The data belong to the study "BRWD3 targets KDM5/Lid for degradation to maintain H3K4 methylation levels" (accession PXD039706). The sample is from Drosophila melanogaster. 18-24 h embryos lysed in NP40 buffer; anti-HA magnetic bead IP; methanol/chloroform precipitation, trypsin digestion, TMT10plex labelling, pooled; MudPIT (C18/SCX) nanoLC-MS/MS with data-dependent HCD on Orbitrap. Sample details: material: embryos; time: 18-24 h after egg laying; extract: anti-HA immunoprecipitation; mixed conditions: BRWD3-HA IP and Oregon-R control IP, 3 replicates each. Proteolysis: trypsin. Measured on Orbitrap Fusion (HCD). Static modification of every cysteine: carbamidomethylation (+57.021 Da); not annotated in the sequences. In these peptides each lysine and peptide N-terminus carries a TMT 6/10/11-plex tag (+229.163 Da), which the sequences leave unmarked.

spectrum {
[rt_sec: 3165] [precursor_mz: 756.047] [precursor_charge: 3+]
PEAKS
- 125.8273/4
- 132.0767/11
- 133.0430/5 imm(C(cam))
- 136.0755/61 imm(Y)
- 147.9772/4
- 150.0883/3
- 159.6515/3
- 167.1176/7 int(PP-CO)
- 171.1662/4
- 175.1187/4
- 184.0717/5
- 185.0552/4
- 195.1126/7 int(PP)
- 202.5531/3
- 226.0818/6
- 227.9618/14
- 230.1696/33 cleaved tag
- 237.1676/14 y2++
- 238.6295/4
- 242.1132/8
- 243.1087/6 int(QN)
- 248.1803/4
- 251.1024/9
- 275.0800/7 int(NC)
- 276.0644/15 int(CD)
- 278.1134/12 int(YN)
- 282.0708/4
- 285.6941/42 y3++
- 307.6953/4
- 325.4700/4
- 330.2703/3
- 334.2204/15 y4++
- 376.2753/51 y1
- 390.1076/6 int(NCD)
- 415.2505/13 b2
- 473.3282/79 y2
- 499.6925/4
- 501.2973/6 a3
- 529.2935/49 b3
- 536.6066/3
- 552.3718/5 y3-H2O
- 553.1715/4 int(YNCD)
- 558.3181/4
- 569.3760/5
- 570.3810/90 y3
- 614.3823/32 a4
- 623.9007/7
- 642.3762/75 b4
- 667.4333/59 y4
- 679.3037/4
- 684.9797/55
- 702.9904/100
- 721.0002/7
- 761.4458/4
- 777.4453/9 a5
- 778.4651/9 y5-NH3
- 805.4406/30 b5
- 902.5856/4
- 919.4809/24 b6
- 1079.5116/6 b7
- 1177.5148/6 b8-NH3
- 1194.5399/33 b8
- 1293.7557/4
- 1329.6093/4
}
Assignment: GQNIYNCDYNQPPPK (firm, 99%)
Elemental formula: C94[13C]8H154N24[15N]2O30S; Calculated mass: 2265.1254 Da; Share of listed intensity explained: 72%; Bond coverage: 11 of 14; Source protein: Sodium/potassium-transporting ATPase subunit beta-2 (nrv2, Q24048); Position in protein: 147-161; Protein's organism: Drosophila melanogaster; Measured neutral mass: 2265.119 Da; Residues whose order the peaks leave open: G1-Q2, Y9-Q11